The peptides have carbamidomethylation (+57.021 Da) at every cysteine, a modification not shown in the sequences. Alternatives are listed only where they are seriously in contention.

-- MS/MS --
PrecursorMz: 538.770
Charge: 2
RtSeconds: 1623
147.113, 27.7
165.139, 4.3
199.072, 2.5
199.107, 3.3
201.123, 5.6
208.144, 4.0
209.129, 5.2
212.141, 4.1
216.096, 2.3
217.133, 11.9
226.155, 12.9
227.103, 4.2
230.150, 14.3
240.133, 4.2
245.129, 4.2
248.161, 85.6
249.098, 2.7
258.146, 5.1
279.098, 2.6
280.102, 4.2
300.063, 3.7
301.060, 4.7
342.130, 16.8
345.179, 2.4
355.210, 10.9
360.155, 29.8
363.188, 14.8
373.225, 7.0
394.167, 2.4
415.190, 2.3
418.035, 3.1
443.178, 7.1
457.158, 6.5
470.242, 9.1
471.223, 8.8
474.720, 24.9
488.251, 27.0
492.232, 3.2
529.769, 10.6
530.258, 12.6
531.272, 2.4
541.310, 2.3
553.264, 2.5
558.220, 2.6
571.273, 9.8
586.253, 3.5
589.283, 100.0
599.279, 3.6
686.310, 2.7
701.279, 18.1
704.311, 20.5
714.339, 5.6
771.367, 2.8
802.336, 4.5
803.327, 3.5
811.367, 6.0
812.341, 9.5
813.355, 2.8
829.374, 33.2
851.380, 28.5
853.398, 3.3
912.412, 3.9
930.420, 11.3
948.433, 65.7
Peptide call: KPFDPEN(+0.98)TK
Conf.: 0.90
Formula: C48H73N11O17
Bond coverage: 8 of 8
Protein: Alpha-1-antitrypsin 1-5 (Serpina1e, Q00898)
Residues the ladder does not order: none
Ion assignments: y1 = 147.11, PE-28 internal = 199.11, b2-18 = 208.14, b2-17 = 209.13, PF-28 internal = 217.13, b2 = 226.16, PE internal = 227.10, y2-18 = 230.15, PF internal = 245.13, y2 = 248.16, DPE internal = 342.13, y3-18 = 345.18, b3-18 = 355.21, PFD internal = 360.16, y3 = 363.19, b3 = 373.23, b7(2+) = 415.19, PEN(+0.98)T internal = 443.18, DPEN(+0.98) internal = 457.16, b4-18 = 470.24, b4-17 = 471.22, y8(2+) = 474.72, b4 = 488.25, y4 = 492.23, prec-17(2+) = 530.26, y5-18 = 571.27, PFDPE internal = 586.25, y5 = 589.28, PFDPEN(+0.98) internal = 701.28, y6 = 704.31, b7-18 = 811.37, b7-17 = 812.34, b7 = 829.37, y7 = 851.38, b8-18 = 912.41, b8 = 930.42, y8 = 948.43

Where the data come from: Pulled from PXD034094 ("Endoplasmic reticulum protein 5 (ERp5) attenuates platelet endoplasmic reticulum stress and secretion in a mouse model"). Material from Mus musculus was analysed. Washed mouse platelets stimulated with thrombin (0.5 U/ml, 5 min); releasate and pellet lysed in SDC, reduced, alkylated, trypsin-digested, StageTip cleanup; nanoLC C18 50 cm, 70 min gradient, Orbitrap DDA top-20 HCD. Conditions of this sample: genotype: wild type; material: platelet releasate; treatment: thrombin 0.5 U/ml; time: 5 min; sex: male. Peptides were produced with trypsin as the protease. Acquisition: HCD on Q Exactive HF.